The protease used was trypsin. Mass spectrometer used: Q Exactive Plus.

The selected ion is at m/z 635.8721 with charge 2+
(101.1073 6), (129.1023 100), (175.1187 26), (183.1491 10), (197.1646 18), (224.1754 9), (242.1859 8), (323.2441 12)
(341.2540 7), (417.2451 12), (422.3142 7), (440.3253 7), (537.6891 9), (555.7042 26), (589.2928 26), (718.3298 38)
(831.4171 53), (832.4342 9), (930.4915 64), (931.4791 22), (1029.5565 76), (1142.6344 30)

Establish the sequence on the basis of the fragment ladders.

The uncharged mass of the precursor at m/z 635.8721 (2+) is 1269.730 Da.

y ladder, starting at 19.018 for water plus a proton, read from the C-terminus:
y1 175.1187: +156.1009 = R
y3 417.2451: +242.1264 = perhaps E + L/I, or K + N (order unknown)
y5 589.2928: +172.0477 = perhaps D + G (order unknown)
y6 718.3298: +129.0370 = E
y7 831.4171: +113.0873 = L/I
y8 930.4915: +99.0744 = V
y9 1029.5565: +99.0650 = V
y10 1142.6344: +113.0779 = L/I
Whole peptide (MH+) minus the last y ion: 128.10 = K

b ions in order from the N-terminus, measured from a proton (1.007):
b2 242.1859: +241.1786 = perhaps K + L/I (order unknown)
b3 341.2540: +99.0681 = V
b4 440.3253: +99.0713 = V

The steps fix KLVVLE[gap 172.0477][gap 242.1264]R, where a mass stands for residues that they leave open. Mass does not tell L from I, so L stands for either.

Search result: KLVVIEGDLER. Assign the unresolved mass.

Gap 172.0477 -> GD (172.048)
Gap 242.1264 -> LE (242.127)
Calculated mass 1269.729 Da; observed 1269.730 Da.

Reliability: 0.99
Fragment ions:
175.1187	y1
417.2451	y3
589.2928	y5
718.3298	y6
831.4171	y7
930.4915	y8
1029.5565	y9
1142.6344	y10
242.1859	b2
341.2540	b3
440.3253	b4
224.1754	b2-H2O
323.2441	b3-H2O
422.3142	b4-H2O
101.1073	a1